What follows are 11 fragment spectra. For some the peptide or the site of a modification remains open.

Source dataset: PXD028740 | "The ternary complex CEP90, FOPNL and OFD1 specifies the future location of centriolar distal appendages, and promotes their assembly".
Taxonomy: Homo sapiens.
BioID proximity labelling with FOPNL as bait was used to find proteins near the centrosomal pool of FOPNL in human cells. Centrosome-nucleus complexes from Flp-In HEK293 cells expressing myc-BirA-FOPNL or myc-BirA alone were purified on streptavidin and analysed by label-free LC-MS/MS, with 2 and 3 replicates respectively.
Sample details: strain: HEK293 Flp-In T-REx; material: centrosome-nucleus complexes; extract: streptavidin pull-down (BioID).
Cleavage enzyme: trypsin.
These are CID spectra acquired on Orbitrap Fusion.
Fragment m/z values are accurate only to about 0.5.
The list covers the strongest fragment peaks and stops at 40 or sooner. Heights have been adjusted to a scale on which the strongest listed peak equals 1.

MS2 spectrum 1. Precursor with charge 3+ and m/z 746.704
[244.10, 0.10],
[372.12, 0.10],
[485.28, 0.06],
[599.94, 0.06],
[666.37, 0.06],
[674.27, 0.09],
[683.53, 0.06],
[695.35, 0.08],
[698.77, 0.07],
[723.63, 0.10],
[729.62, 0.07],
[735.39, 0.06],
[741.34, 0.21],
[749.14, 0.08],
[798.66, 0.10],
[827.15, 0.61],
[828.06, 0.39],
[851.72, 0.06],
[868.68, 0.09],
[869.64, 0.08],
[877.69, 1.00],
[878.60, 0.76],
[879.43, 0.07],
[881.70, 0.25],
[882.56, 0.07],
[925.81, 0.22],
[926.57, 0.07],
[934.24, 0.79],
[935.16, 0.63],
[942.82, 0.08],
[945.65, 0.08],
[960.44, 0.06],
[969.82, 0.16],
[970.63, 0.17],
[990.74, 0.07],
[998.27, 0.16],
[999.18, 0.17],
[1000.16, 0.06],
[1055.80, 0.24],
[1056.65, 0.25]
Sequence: unassigned

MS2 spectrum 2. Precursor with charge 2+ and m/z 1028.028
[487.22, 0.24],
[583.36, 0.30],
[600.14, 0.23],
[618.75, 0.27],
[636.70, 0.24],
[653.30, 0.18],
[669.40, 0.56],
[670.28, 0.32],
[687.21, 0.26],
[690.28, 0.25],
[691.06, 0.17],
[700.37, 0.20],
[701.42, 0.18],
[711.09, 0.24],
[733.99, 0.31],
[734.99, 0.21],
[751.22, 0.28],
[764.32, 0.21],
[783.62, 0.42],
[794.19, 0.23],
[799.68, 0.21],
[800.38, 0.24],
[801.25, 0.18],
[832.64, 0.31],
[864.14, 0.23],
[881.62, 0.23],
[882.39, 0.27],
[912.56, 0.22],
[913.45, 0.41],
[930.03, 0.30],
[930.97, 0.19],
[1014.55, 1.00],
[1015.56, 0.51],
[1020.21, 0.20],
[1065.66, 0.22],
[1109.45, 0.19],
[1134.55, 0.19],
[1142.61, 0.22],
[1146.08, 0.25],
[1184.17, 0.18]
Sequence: EVEEISLLQPQVEESVLN
Assignment confidence: moderate
Close rivals: none close
Fragment matches:
[487.22, 0.24] "b4",
[583.36, 0.30] "n/a",
[600.14, 0.23] "b5",
[618.75, 0.27] "n/a",
[636.70, 0.24] "n/a",
[653.30, 0.18] "n/a",
[669.40, 0.56] "n/a",
[670.28, 0.32] "n/a",
[687.21, 0.26] "b6",
[690.28, 0.25] "y6",
[691.06, 0.17] "n/a",
[700.37, 0.20] "n/a",
[701.42, 0.18] "n/a",
[711.09, 0.24] "n/a",
[733.99, 0.31] "n/a",
[734.99, 0.21] "n/a",
[751.22, 0.28] "n/a",
[764.32, 0.21] "n/a",
[783.62, 0.42] "n/a",
[794.19, 0.23] "n/a",
[799.68, 0.21] "n/a",
[800.38, 0.24] "b7",
[801.25, 0.18] "n/a",
[832.64, 0.31] "n/a",
[864.14, 0.23] "n/a",
[881.62, 0.23] "n/a",
[882.39, 0.27] "n/a",
[912.56, 0.22] "n/a",
[913.45, 0.41] "b8",
[930.03, 0.30] "n/a",
[930.97, 0.19] "n/a",
[1014.55, 1.00] "y9",
[1015.56, 0.51] "y9 iso1",
[1020.21, 0.20] "n/a",
[1065.66, 0.22] "n/a",
[1109.45, 0.19] "n/a",
[1134.55, 0.19] "n/a",
[1142.61, 0.22] "y10",
[1146.08, 0.25] "n/a",
[1184.17, 0.18] "n/a"

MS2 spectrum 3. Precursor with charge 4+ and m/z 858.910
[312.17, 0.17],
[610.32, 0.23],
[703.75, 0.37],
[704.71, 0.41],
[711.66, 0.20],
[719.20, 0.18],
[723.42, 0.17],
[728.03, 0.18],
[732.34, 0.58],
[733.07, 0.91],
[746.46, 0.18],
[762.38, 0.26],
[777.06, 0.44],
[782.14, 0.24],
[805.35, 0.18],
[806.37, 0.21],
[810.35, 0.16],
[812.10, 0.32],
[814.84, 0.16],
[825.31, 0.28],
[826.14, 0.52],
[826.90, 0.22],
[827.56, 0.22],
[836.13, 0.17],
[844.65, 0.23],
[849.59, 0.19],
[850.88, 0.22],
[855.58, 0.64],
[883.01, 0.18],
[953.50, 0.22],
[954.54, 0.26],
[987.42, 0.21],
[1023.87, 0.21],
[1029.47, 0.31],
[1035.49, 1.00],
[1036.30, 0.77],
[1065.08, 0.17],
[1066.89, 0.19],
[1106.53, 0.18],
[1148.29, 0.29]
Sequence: DTLPQSESHQEESW[Oxidation]LSVGPGGEITELPASAHK
Assignment confidence: very low
Close rivals: none close
Fragment matches:
[312.17, 0.17] "b3-18",
[610.32, 0.23] "y6",
[703.75, 0.37] "y14^2",
[704.71, 0.41] "n/a",
[711.66, 0.20] "n/a",
[719.20, 0.18] "n/a",
[723.42, 0.17] "y7",
[728.03, 0.18] "y21^3",
[732.34, 0.58] "y15^2",
[733.07, 0.91] "n/a",
[746.46, 0.18] "n/a",
[762.38, 0.26] "n/a",
[777.06, 0.44] "n/a",
[782.14, 0.24] "y16^2",
[805.35, 0.18] "n/a",
[806.37, 0.21] "n/a",
[810.35, 0.16] "n/a",
[812.10, 0.32] "n/a",
[814.84, 0.16] "n/a",
[825.31, 0.28] "y17^2",
[826.14, 0.52] "n/a",
[826.90, 0.22] "n/a",
[827.56, 0.22] "n/a",
[836.13, 0.17] "b14^2",
[844.65, 0.23] "n/a",
[849.59, 0.19] "n/a",
[850.88, 0.22] "n/a",
[855.58, 0.64] "n/a",
[883.01, 0.18] "n/a",
[953.50, 0.22] "y9",
[954.54, 0.26] "n/a",
[987.42, 0.21] "n/a",
[1023.87, 0.21] "n/a",
[1029.47, 0.31] "n/a",
[1035.49, 1.00] "y29^3",
[1036.30, 0.77] "n/a",
[1065.08, 0.17] "n/a",
[1066.89, 0.19] "n/a",
[1106.53, 0.18] "b10-17 or y31^3",
[1148.29, 0.29] "n/a"

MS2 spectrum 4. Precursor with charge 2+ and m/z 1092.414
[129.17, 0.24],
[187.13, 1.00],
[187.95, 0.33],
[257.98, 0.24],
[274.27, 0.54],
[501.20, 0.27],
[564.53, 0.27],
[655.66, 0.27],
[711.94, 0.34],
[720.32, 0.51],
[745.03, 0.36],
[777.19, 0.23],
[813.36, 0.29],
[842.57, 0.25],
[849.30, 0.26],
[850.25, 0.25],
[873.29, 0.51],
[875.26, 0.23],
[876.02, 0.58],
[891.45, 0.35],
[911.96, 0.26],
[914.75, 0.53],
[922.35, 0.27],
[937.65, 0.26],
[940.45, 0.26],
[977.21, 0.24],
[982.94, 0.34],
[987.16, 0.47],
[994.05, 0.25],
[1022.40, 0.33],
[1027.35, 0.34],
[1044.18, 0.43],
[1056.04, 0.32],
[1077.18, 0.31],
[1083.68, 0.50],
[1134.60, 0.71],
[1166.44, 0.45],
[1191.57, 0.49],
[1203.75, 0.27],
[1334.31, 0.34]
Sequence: QEDSESSEEESDSEEAAASPA
Assignment confidence: low
Close rivals: none close
Fragment matches:
[129.17, 0.24] "n/a",
[187.13, 1.00] "y2",
[187.95, 0.33] "n/a",
[257.98, 0.24] "b2",
[274.27, 0.54] "y3",
[501.20, 0.27] "n/a",
[564.53, 0.27] "n/a",
[655.66, 0.27] "n/a",
[711.94, 0.34] "n/a",
[720.32, 0.51] "n/a",
[745.03, 0.36] "n/a",
[777.19, 0.23] "n/a",
[813.36, 0.29] "n/a",
[842.57, 0.25] "n/a",
[849.30, 0.26] "n/a",
[850.25, 0.25] "n/a",
[873.29, 0.51] "n/a",
[875.26, 0.23] "b8-17",
[876.02, 0.58] "n/a",
[891.45, 0.35] "n/a",
[911.96, 0.26] "n/a",
[914.75, 0.53] "n/a",
[922.35, 0.27] "n/a",
[937.65, 0.26] "n/a",
[940.45, 0.26] "n/a",
[977.21, 0.24] "n/a",
[982.94, 0.34] "n/a",
[987.16, 0.47] "n/a",
[994.05, 0.25] "n/a",
[1022.40, 0.33] "n/a",
[1027.35, 0.34] "n/a",
[1044.18, 0.43] "n/a",
[1056.04, 0.32] "n/a",
[1077.18, 0.31] "n/a",
[1083.68, 0.50] "precursor-18^2",
[1134.60, 0.71] "n/a",
[1166.44, 0.45] "n/a",
[1191.57, 0.49] "n/a",
[1203.75, 0.27] "n/a",
[1334.31, 0.34] "n/a"

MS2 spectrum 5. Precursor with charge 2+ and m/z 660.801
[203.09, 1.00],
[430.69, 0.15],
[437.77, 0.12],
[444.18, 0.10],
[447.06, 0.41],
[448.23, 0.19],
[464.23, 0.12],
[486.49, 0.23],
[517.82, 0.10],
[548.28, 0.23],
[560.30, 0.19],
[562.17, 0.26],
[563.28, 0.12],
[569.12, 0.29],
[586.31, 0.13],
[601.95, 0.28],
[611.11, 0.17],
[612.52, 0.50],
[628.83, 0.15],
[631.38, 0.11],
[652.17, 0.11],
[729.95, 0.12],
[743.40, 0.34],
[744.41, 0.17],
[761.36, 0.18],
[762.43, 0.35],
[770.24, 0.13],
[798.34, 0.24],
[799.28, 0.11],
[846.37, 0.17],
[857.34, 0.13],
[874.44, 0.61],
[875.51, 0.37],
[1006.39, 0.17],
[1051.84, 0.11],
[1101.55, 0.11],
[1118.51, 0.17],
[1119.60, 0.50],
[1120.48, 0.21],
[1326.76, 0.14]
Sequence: MPDC[Carbamidomethyl]SVALPFPS
Assignment confidence: high
Close rivals: none close
Specificity: one end was not made by the enzyme
Fragment matches:
[203.09, 1.00] "y2",
[430.69, 0.15] "n/a",
[437.77, 0.12] "n/a",
[444.18, 0.10] "n/a",
[447.06, 0.41] "y4",
[448.23, 0.19] "n/a",
[464.23, 0.12] "n/a",
[486.49, 0.23] "n/a",
[517.82, 0.10] "n/a",
[548.28, 0.23] "n/a",
[560.30, 0.19] "y5",
[562.17, 0.26] "n/a",
[563.28, 0.12] "n/a",
[569.12, 0.29] "n/a",
[586.31, 0.13] "n/a",
[601.95, 0.28] "n/a",
[611.11, 0.17] "n/a",
[612.52, 0.50] "n/a",
[628.83, 0.15] "n/a",
[631.38, 0.11] "y6",
[652.17, 0.11] "n/a",
[729.95, 0.12] "n/a",
[743.40, 0.34] "n/a",
[744.41, 0.17] "n/a",
[761.36, 0.18] "b7",
[762.43, 0.35] "n/a",
[770.24, 0.13] "n/a",
[798.34, 0.24] "n/a",
[799.28, 0.11] "n/a",
[846.37, 0.17] "a8",
[857.34, 0.13] "n/a",
[874.44, 0.61] "b8",
[875.51, 0.37] "b8 iso1",
[1006.39, 0.17] "n/a",
[1051.84, 0.11] "n/a",
[1101.55, 0.11] "n/a",
[1118.51, 0.17] "b10",
[1119.60, 0.50] "n/a",
[1120.48, 0.21] "n/a",
[1326.76, 0.14] "n/a"

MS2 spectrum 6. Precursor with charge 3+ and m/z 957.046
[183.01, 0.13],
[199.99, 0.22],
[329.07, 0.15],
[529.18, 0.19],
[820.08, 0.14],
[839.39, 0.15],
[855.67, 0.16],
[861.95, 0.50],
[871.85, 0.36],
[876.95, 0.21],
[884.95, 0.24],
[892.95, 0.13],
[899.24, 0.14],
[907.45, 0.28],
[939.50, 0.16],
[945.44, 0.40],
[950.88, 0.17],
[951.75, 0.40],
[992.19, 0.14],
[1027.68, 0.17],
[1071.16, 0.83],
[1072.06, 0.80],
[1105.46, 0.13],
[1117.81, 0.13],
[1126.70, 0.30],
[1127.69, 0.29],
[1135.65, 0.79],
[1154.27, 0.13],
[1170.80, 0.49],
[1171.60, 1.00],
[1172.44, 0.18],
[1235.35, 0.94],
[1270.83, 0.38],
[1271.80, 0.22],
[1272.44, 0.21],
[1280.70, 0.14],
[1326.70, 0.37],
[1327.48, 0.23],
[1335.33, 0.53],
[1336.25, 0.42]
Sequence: AQEAEAQ[Deamidated]SEDDDEDTEEEQGEEKEK
Assignment confidence: low
Close rivals: AQEAEAQSEDDDEDTEEEQGEEKEK picked at isotope +1 (very low); AQEAEAQSEDDDEDTEEEQ[Deamidated]GEEKEK (very low)
Fragment matches (best match):
[183.01, 0.13] "b2-17",
[199.99, 0.22] "b2",
[329.07, 0.15] "b3",
[529.18, 0.19] "b5",
[820.08, 0.14] "n/a",
[839.39, 0.15] "n/a",
[855.67, 0.16] "n/a",
[861.95, 0.50] "n/a",
[871.85, 0.36] "n/a",
[876.95, 0.21] "n/a",
[884.95, 0.24] "n/a",
[892.95, 0.13] "n/a",
[899.24, 0.14] "n/a",
[907.45, 0.28] "n/a",
[939.50, 0.16] "n/a",
[945.44, 0.40] "b9",
[950.88, 0.17] "n/a",
[951.75, 0.40] "n/a",
[992.19, 0.14] "n/a",
[1027.68, 0.17] "y17^2",
[1071.16, 0.83] "y18^2",
[1072.06, 0.80] "n/a",
[1105.46, 0.13] "y9",
[1117.81, 0.13] "n/a",
[1126.70, 0.30] "n/a",
[1127.69, 0.29] "n/a",
[1135.65, 0.79] "y19^2",
[1154.27, 0.13] "n/a",
[1170.80, 0.49] "y20^2",
[1171.60, 1.00] "n/a",
[1172.44, 0.18] "n/a",
[1235.35, 0.94] "y21^2",
[1270.83, 0.38] "y22^2",
[1271.80, 0.22] "n/a",
[1272.44, 0.21] "b12-18",
[1280.70, 0.14] "n/a",
[1326.70, 0.37] "n/a",
[1327.48, 0.23] "n/a",
[1335.33, 0.53] "y11 or y23^2",
[1336.25, 0.42] "n/a"

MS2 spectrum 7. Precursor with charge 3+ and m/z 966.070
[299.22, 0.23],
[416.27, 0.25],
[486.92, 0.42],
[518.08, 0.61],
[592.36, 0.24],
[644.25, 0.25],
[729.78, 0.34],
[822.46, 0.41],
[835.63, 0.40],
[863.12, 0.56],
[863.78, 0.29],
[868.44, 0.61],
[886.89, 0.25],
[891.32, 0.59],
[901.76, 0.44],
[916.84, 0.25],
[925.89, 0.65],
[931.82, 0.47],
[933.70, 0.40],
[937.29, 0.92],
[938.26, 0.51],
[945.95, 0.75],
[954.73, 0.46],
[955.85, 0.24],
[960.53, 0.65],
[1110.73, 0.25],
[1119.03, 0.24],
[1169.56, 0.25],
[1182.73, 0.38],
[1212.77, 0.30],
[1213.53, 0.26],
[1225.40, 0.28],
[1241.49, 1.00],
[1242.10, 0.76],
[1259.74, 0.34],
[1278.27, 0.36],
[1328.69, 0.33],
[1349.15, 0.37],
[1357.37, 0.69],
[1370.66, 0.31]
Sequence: SPC[Carbamidomethyl]AGSTSLSHSPGC[Carbamidomethyl]SSTQGN[Deamidated]GENSTEAK
Assignment confidence: very low
Close rivals: SPC[Carbamidomethyl]AGSTSLSHSPGC[Carbamidomethyl]SSTQ[Deamidated]GNGENSTEAK (very low)
The site of the modification is ambiguous.
Fragment matches (best match):
[299.22, 0.23] "n/a",
[416.27, 0.25] "b4",
[486.92, 0.42] "n/a",
[518.08, 0.61] "n/a",
[592.36, 0.24] "n/a",
[644.25, 0.25] "b7-17 or y19-18^3",
[729.78, 0.34] "n/a",
[822.46, 0.41] "n/a",
[835.63, 0.40] "y8",
[863.12, 0.56] "y17^2",
[863.78, 0.29] "n/a",
[868.44, 0.61] "n/a",
[886.89, 0.25] "n/a",
[891.32, 0.59] "n/a",
[901.76, 0.44] "n/a",
[916.84, 0.25] "n/a",
[925.89, 0.65] "n/a",
[931.82, 0.47] "n/a",
[933.70, 0.40] "n/a",
[937.29, 0.92] "y28^3",
[938.26, 0.51] "n/a",
[945.95, 0.75] "n/a",
[954.73, 0.46] "n/a",
[955.85, 0.24] "n/a",
[960.53, 0.65] "n/a",
[1110.73, 0.25] "n/a",
[1119.03, 0.24] "n/a",
[1169.56, 0.25] "n/a",
[1182.73, 0.38] "n/a",
[1212.77, 0.30] "y24^2",
[1213.53, 0.26] "n/a",
[1225.40, 0.28] "b25^2",
[1241.49, 1.00] "y25^2",
[1242.10, 0.76] "n/a",
[1259.74, 0.34] "n/a",
[1278.27, 0.36] "n/a",
[1328.69, 0.33] "n/a",
[1349.15, 0.37] "n/a",
[1357.37, 0.69] "n/a",
[1370.66, 0.31] "n/a"

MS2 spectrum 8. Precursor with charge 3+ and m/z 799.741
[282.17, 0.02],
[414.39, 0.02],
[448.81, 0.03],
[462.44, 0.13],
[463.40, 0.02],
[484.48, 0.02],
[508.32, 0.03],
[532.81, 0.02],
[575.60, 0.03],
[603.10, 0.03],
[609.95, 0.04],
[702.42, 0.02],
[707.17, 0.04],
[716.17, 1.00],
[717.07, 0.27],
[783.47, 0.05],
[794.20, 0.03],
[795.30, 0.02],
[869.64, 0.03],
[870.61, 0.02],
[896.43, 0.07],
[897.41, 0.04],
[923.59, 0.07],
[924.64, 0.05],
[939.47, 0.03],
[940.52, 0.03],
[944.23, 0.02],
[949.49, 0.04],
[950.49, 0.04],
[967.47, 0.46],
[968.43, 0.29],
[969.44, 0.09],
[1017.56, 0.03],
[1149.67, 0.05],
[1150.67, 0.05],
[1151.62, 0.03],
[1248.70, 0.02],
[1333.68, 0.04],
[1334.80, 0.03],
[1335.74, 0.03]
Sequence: HVQDSTDLAPPSPEPPMLAPVAK
Assignment confidence: high
Close rivals: none close
Specificity: one end was not made by the enzyme
Fragment matches:
[282.17, 0.02] "n/a",
[414.39, 0.02] "y4",
[448.81, 0.03] "b8^2",
[462.44, 0.13] "y9^2",
[463.40, 0.02] "n/a",
[484.48, 0.02] "n/a",
[508.32, 0.03] "n/a",
[532.81, 0.02] "b10^2",
[575.60, 0.03] "y11^2",
[603.10, 0.03] "n/a",
[609.95, 0.04] "y12-18^2",
[702.42, 0.02] "n/a",
[707.17, 0.04] "n/a",
[716.17, 1.00] "y14^2",
[717.07, 0.27] "n/a",
[783.47, 0.05] "b7",
[794.20, 0.03] "n/a",
[795.30, 0.02] "n/a",
[869.64, 0.03] "n/a",
[870.61, 0.02] "n/a",
[896.43, 0.07] "b8",
[897.41, 0.04] "b8 iso1",
[923.59, 0.07] "y9",
[924.64, 0.05] "y9 iso1",
[939.47, 0.03] "a9",
[940.52, 0.03] "n/a",
[944.23, 0.02] "n/a",
[949.49, 0.04] "b9-18",
[950.49, 0.04] "n/a",
[967.47, 0.46] "b9",
[968.43, 0.29] "b9 iso1",
[969.44, 0.09] "n/a",
[1017.56, 0.03] "n/a",
[1149.67, 0.05] "y11",
[1150.67, 0.05] "y11 iso1",
[1151.62, 0.03] "n/a",
[1248.70, 0.02] "b12",
[1333.68, 0.04] "y13",
[1334.80, 0.03] "y13 iso1",
[1335.74, 0.03] "n/a"

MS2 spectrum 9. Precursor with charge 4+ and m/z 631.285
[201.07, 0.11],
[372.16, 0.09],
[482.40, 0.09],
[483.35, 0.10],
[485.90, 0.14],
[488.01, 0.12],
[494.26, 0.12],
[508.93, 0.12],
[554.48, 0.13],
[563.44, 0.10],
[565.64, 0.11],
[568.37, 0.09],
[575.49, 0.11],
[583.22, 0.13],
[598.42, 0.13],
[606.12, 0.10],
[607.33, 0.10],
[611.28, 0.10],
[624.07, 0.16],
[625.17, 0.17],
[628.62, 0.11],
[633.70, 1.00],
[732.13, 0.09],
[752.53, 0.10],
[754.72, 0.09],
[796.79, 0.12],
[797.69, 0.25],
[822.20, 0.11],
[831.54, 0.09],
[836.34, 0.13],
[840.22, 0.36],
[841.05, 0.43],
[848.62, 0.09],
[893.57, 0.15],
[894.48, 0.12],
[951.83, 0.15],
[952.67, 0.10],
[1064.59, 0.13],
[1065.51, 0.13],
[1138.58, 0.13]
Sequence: QAQMFQNFGGTGGSSGSSGSGSGGGRR picked at isotope +3
Assignment confidence: high
Close rivals: none close
Fragment matches:
[201.07, 0.11] "n/a",
[372.16, 0.09] "n/a",
[482.40, 0.09] "n/a",
[483.35, 0.10] "n/a",
[485.90, 0.14] "n/a",
[488.01, 0.12] "n/a",
[494.26, 0.12] "n/a",
[508.93, 0.12] "n/a",
[554.48, 0.13] "n/a",
[563.44, 0.10] "n/a",
[565.64, 0.11] "n/a",
[568.37, 0.09] "n/a",
[575.49, 0.11] "n/a",
[583.22, 0.13] "n/a",
[598.42, 0.13] "y14^2",
[606.12, 0.10] "b5 or b11^2",
[607.33, 0.10] "n/a",
[611.28, 0.10] "n/a",
[624.07, 0.16] "n/a",
[625.17, 0.17] "n/a",
[628.62, 0.11] "n/a",
[633.70, 1.00] "n/a",
[732.13, 0.09] "n/a",
[752.53, 0.10] "n/a",
[754.72, 0.09] "n/a",
[796.79, 0.12] "n/a",
[797.69, 0.25] "n/a",
[822.20, 0.11] "b17^2",
[831.54, 0.09] "n/a",
[836.34, 0.13] "y20^2",
[840.22, 0.36] "n/a",
[841.05, 0.43] "n/a",
[848.62, 0.09] "n/a",
[893.57, 0.15] "y21^2",
[894.48, 0.12] "n/a",
[951.83, 0.15] "n/a",
[952.67, 0.10] "n/a",
[1064.59, 0.13] "n/a",
[1065.51, 0.13] "n/a",
[1138.58, 0.13] "n/a"

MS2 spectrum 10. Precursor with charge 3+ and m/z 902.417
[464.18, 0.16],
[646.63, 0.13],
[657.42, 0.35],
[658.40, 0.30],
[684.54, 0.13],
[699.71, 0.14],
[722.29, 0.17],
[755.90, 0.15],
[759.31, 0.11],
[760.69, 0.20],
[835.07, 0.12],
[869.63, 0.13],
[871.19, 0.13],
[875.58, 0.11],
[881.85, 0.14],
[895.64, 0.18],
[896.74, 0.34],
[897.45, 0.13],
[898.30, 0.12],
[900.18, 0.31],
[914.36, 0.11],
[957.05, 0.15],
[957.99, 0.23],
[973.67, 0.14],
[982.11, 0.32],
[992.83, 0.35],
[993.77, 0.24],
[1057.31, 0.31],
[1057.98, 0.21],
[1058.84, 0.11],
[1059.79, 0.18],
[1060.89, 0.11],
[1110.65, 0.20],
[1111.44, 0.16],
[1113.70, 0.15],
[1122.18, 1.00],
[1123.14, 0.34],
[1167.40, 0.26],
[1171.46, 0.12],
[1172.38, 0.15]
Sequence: YSNVEEADAAM[Oxidation]AASPHAVDGNTVELK
Assignment confidence: high
Close rivals: none close
Specificity: one end was not made by the enzyme
Fragment matches:
[464.18, 0.16] "b4",
[646.63, 0.13] "n/a",
[657.42, 0.35] "n/a",
[658.40, 0.30] "n/a",
[684.54, 0.13] "n/a",
[699.71, 0.14] "n/a",
[722.29, 0.17] "b6",
[755.90, 0.15] "n/a",
[759.31, 0.11] "n/a",
[760.69, 0.20] "n/a",
[835.07, 0.12] "n/a",
[869.63, 0.13] "n/a",
[871.19, 0.13] "n/a",
[875.58, 0.11] "y8",
[881.85, 0.14] "n/a",
[895.64, 0.18] "n/a",
[896.74, 0.34] "precursor-18^3",
[897.45, 0.13] "n/a",
[898.30, 0.12] "n/a",
[900.18, 0.31] "n/a",
[914.36, 0.11] "n/a",
[957.05, 0.15] "y19^2",
[957.99, 0.23] "n/a",
[973.67, 0.14] "b19^2",
[982.11, 0.32] "n/a",
[992.83, 0.35] "y20^2",
[993.77, 0.24] "n/a",
[1057.31, 0.31] "y21^2",
[1057.98, 0.21] "n/a",
[1058.84, 0.11] "n/a",
[1059.79, 0.18] "n/a",
[1060.89, 0.11] "n/a",
[1110.65, 0.20] "n/a",
[1111.44, 0.16] "n/a",
[1113.70, 0.15] "n/a",
[1122.18, 1.00] "n/a",
[1123.14, 0.34] "n/a",
[1167.40, 0.26] "n/a",
[1171.46, 0.12] "y23^2",
[1172.38, 0.15] "n/a"

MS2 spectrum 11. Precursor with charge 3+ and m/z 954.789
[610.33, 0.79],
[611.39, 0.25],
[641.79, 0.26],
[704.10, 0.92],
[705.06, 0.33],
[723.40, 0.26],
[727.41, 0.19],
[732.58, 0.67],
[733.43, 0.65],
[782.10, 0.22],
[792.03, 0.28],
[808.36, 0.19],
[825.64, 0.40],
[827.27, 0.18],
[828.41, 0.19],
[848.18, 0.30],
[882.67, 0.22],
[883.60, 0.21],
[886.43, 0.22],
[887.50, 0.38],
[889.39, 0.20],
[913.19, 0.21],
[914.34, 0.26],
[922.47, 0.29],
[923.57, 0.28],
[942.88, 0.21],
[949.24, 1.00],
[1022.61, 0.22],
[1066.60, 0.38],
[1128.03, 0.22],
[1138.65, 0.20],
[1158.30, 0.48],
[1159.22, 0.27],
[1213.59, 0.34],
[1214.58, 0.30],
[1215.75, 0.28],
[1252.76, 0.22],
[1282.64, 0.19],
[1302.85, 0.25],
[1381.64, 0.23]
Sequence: SESHQEESWLSVGPGGEITELPASAHK
Assignment confidence: high
Close rivals: none close
Specificity: one end was not made by the enzyme
Fragment matches:
[610.33, 0.79] "y6",
[611.39, 0.25] "y6 iso1",
[641.79, 0.26] "n/a",
[704.10, 0.92] "y14^2",
[705.06, 0.33] "n/a",
[723.40, 0.26] "y7",
[727.41, 0.19] "n/a",
[732.58, 0.67] "y15^2",
[733.43, 0.65] "n/a",
[782.10, 0.22] "y16^2",
[792.03, 0.28] "n/a",
[808.36, 0.19] "y23^3",
[825.64, 0.40] "y17^2",
[827.27, 0.18] "b7",
[828.41, 0.19] "n/a",
[848.18, 0.30] "n/a",
[882.67, 0.22] "n/a",
[883.60, 0.21] "n/a",
[886.43, 0.22] "n/a",
[887.50, 0.38] "n/a",
[889.39, 0.20] "n/a",
[913.19, 0.21] "n/a",
[914.34, 0.26] "b8",
[922.47, 0.29] "n/a",
[923.57, 0.28] "n/a",
[942.88, 0.21] "n/a",
[949.24, 1.00] "n/a",
[1022.61, 0.22] "n/a",
[1066.60, 0.38] "y10",
[1128.03, 0.22] "n/a",
[1138.65, 0.20] "y22-18^2",
[1158.30, 0.48] "n/a",
[1159.22, 0.27] "n/a",
[1213.59, 0.34] "b10",
[1214.58, 0.30] "b10 iso1",
[1215.75, 0.28] "n/a",
[1252.76, 0.22] "y12",
[1282.64, 0.19] "n/a",
[1302.85, 0.25] "n/a",
[1381.64, 0.23] "b12-18"